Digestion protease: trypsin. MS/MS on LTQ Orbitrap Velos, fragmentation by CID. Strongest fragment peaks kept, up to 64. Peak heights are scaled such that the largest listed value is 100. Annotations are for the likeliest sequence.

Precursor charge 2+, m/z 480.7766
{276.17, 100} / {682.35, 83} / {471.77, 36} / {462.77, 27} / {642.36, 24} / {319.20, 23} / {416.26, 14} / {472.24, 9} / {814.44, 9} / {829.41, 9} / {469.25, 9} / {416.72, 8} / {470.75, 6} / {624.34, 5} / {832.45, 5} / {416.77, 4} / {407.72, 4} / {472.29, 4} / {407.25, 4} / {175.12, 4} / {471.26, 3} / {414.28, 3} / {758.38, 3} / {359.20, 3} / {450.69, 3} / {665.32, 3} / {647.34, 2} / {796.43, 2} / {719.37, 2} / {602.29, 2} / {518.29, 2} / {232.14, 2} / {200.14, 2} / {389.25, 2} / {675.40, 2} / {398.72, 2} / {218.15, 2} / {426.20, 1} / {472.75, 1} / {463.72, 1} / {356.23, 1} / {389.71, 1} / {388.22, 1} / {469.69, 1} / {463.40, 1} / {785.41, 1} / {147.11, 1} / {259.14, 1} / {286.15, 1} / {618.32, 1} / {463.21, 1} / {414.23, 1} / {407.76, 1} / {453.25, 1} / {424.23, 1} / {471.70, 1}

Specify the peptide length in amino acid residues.
8 amino acid residues.

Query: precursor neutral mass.
959.539 Da, which is the difference m/z − 1.00728 multiplied by 2.

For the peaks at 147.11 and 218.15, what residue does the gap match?
A gap of 71.04 fits alanine (A), residue mass 71.04.

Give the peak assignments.
* 147.11 = y_1
* 218.15 = y_2
* 319.20 = y_3
* 675.40 = y_6
* 416.26 = y_7²⁺
* 286.15 = b_2
* 642.36 = b_5
* 814.44 = b_7
* 407.72 = b_7²⁺
* 200.14 = y_2-H2O
* 407.25 = y_7-H2O²⁺
* 624.34 = b_5-H2O
* 796.43 = b_7-H2O
* 398.72 = b_7-H2O²⁺
* 471.77 = parent-H2O²⁺

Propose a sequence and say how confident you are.
ERKIDTAK
Chance of being right: 98%

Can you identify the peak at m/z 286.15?
Assignment for m/z 286.15: b_2, i.e. the first 2 residues (ER), charge 1+.

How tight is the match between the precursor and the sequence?
The calculated m/z equals 480.7773; accordingly, the error equals -1.4 ppm.

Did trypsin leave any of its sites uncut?
The missed-cleavage count is 2, with no cut after R2 and K3.

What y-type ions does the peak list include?
y1, y2, y3, y6 and y7.